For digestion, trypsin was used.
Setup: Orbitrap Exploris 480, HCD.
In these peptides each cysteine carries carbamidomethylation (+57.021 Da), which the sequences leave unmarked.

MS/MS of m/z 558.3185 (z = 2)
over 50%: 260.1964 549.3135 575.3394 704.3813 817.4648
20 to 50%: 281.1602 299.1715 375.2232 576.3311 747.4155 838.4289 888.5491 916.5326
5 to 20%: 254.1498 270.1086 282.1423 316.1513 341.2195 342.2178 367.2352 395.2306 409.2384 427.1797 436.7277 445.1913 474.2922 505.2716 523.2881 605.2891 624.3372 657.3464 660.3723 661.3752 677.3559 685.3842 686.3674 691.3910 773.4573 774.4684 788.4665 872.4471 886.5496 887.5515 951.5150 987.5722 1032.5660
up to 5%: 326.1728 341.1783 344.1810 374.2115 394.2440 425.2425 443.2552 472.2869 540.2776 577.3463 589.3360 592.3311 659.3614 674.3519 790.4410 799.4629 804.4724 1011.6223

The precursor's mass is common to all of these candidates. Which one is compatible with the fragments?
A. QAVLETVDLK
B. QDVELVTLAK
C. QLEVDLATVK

QAVLETVDLK, listed as A.

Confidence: 99%
Peak assignments:
* 260.1964 = y2
* 281.1602 = b3-H2O
* 282.1423 = b3-NH3
* 299.1715 = b3
* 316.1513 = internal-TVD
* 344.1810 = y6-NH3^2
* 375.2232 = y3
* 394.2440 = b4-H2O
* 395.2306 = b4-NH3
* 409.2384 = y7^2
* 445.1913 = internal-ETVD
* 474.2922 = y4
* 523.2881 = b5-H2O
* 549.3135 = precursor-H2O^2
* 575.3394 = y5
* 624.3372 = b6-H2O
* 686.3674 = y6-H2O
* 704.3813 = y6
* 799.4629 = y7-H2O
* 817.4648 = y7
* 838.4289 = b8-H2O
* 916.5326 = y8
* 951.5150 = b9-H2O
* 987.5722 = y9
Probable second peptide in the scan: VLLHNNLPGLESQGGK (3+), giving b5 577.3463, y6 605.2891, b6 691.3910, b7 804.4724, y9 872.4471